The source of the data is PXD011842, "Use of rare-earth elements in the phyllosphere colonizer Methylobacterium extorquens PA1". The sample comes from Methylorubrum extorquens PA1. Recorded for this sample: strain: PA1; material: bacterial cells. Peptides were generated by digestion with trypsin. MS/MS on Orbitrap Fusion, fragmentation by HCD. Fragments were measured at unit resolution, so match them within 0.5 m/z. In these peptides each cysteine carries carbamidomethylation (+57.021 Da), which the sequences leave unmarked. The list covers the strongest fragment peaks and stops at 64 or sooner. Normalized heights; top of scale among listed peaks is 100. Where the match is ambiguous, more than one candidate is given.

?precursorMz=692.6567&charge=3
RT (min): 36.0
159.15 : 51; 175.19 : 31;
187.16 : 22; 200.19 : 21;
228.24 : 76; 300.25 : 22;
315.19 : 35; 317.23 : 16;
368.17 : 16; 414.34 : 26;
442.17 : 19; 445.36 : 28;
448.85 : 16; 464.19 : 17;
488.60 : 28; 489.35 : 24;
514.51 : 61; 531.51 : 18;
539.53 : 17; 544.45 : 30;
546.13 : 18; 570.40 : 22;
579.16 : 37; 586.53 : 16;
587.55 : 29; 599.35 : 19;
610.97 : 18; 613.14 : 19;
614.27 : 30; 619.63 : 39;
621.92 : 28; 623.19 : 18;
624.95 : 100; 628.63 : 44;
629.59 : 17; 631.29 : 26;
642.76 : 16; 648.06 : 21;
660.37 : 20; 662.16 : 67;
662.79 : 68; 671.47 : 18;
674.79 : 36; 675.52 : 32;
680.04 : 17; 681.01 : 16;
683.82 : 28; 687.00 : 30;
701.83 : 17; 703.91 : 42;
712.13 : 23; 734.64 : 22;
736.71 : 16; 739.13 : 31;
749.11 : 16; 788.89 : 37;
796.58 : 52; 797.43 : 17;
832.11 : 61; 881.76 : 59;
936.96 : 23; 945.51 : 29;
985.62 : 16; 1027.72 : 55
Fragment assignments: y1+ +R 175.19; y8+ 985.62; y10++ +QE 621.92; y12++ +AY 739.13; y13++ +D 796.58; y13+++ 531.51; y14++ +A 832.11; y15++ +V 881.76; y16++ +Q 945.51; b2+ +SV 187.16; b3+ +Q 315.19; b4+ +V 414.34; b7+ +ADA 671.47; b10++ +YQE 546.13; y2-H2O+ 228.24; a2+ 159.15; prec-H2O+++ 687.00
Assignment: SVQVADAYQENHCQSLAR
Assignment confidence: 99%
Modified residues: only the fixed ones; Explained intensity: 31%; Bond coverage: 9 of 17; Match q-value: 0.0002; Measured neutral mass: 2074.948 Da